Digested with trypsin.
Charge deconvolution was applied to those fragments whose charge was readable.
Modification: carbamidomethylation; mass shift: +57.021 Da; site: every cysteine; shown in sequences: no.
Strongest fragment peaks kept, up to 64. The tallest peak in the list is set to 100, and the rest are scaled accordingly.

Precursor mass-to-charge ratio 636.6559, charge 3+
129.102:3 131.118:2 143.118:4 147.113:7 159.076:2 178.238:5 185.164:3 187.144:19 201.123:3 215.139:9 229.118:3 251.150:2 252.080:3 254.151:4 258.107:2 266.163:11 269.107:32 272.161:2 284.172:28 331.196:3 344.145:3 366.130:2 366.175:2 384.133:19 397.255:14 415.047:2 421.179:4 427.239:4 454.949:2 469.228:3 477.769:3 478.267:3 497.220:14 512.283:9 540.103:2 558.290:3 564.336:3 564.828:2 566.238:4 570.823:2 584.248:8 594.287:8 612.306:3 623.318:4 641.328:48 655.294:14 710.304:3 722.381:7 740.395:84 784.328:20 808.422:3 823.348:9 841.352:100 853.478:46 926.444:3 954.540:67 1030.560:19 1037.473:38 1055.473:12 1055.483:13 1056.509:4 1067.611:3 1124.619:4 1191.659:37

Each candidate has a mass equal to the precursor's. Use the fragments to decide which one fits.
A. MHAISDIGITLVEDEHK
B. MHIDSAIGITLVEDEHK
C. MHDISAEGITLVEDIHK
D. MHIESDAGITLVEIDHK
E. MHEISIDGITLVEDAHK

Choose C, MHDISAEGITLVEDIHK. Matched b and y fragment ions: 4 for A, 6 for B, 19 for C, 16 for D and 3 for E.

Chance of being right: 99%
Matched peaks:
129.102 → y1-H2O
147.113 → y1
159.076 → int(SA)
187.144 → int(IT-CO)
201.123 → int(IS)
215.139 → int(IT)
229.118 → int(DI)
251.150 → int(IH)
254.151 → int(ISA-H2O)
258.107 → int(AEG)
266.163 → y2-H2O
269.107 → b2
272.161 → int(ISA)
284.172 → y2
344.145 → int(VED)
366.175 → int(HDI)
384.133 → b3
397.255 → y3
421.179 → b8^2+
427.239 → y7^2+
477.769 → y8^2+
497.220 → b4
512.283 → y4
566.238 → b5-H2O
584.248 → b5
623.318 → y5-H2O
641.328 → y5
655.294 → b6
722.381 → y6-H2O
740.395 → y6
784.328 → b7
823.348 → b8-H2O
841.352 → b8
853.478 → y7
1037.473 → b10-H2O
1055.483 → b10
1067.611 → y9